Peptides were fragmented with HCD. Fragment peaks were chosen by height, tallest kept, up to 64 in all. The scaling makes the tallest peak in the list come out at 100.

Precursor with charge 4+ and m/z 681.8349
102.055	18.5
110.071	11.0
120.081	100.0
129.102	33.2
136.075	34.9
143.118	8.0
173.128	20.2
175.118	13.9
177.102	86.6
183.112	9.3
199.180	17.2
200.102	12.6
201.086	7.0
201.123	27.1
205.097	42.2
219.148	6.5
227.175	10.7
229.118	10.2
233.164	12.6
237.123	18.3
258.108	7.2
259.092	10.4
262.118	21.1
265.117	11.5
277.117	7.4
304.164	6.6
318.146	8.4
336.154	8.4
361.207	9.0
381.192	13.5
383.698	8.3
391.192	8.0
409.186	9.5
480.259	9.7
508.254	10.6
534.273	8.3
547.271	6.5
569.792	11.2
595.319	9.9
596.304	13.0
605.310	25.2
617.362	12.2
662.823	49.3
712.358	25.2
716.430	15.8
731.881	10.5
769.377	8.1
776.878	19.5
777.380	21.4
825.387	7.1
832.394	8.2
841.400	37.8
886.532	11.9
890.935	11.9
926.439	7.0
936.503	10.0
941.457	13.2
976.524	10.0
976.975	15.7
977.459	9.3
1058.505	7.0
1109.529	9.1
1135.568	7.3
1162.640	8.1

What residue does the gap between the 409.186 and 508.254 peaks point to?
The peaks are 99.068 apart, matching valine (V) with residue mass 99.068.

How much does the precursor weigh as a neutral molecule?
It is 2723.310 Da, since (m/z − 1.00728) × 4 gives that value.

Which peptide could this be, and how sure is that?
1) GFGFVTYATVEEVDAAMNARPHKVD, probability 99%

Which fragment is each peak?
361.207 y3 +KVD
595.319 y5 +PH
936.503 y8 +NAR
534.273 y9²⁺ +M
569.792 y10²⁺ +A
605.310 y11²⁺ +A
662.823 y12²⁺ +D
712.358 y13²⁺ +V
776.878 y14²⁺ +E
841.400 y15²⁺ +E
890.935 y16²⁺ +V
941.457 y17²⁺ +T
976.975 y18²⁺ +A
1058.505 y19²⁺ +Y
205.097 b2 +GF
262.118 b3 +G
409.186 b4 +F
508.254 b5 +V
480.259 y4-H2O
596.304 y11-H2O²⁺
832.394 y15-H2O²⁺
825.387 b8-H2O
926.439 b9-H2O
177.102 a2
381.192 a4
173.128 int(VT-CO)
183.112 int(VT-H2O)
201.123 int(VT)
229.118 int(VE)
237.123 int(TY-CO)
258.108 int(DAA)
259.092 int(EE)
265.117 int(TY)
304.164 int(GFV)
318.146 int(TYA-H2O)
336.154 int(TYA)
102.055 immonium E
110.071 immonium H
120.081 immonium F
136.075 immonium Y
777.380 y14²⁺ M+1

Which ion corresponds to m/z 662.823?
Ion: y12²⁺. m/z: 662.823. Corresponds to the last 12 residues (DAAMNARPHKVD), charge 2+.

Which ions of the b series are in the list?
b2, b3, b4 and b5.

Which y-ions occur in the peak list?
y3, y5, y8, y9, y10, y11, y12, y13, y14, y15, y16, y17, y18 and y19.

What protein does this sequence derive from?
Heterogeneous nuclear ribonucleoprotein A1 (HNRNPA1, P09651), residues 56 to 80; the same sequence is also encoded elsewhere (other genes: 1).